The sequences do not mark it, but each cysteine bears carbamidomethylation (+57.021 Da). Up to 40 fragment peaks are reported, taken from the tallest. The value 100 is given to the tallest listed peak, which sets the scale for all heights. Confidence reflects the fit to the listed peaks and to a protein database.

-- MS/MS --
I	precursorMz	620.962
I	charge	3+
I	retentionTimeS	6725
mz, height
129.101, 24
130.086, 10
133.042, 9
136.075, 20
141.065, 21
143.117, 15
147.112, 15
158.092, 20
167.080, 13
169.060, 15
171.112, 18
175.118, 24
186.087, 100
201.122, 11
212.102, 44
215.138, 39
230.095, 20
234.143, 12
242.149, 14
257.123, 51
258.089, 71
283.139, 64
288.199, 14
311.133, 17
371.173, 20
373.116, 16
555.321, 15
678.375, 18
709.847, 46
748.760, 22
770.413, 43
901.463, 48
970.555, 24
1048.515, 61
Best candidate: ANAADPCLFMSQHLASK
Assignment confidence: 99%
Other contenders: -
Mods: only the fixed ones
Molecular formula: C79H125N23O25S2
Calculated mass: 1859.8658 Da
Matched intensity: 59%
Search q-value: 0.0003
Peak assignments: y1-18 (129.101); y1-17 (130.086); imm. C(cam) (133.042); y1 (147.112); a2 (158.092); b2-17 (169.060); b2 (186.087); y4-17^2 (201.122); int PC-28 (230.095); y2 (234.143); b3 (257.123); int PC (258.089); b4-17 (311.133); int PCL (371.173); int DPC (373.116); y5 (555.321); y12^2 (709.847); y7 (770.413); y9 (1048.515)

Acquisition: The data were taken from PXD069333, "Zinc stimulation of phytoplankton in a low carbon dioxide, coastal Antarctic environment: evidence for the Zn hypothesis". Experimental condition: organism: marine phytoplankton community (marine metagenome); material: seawater particulate biomass on GFF filter; setting: coastal Antarctic surface ocean, shipboard incubation. Protease: trypsin. The experiment used Orbitrap Fusion as its mass spectrometer.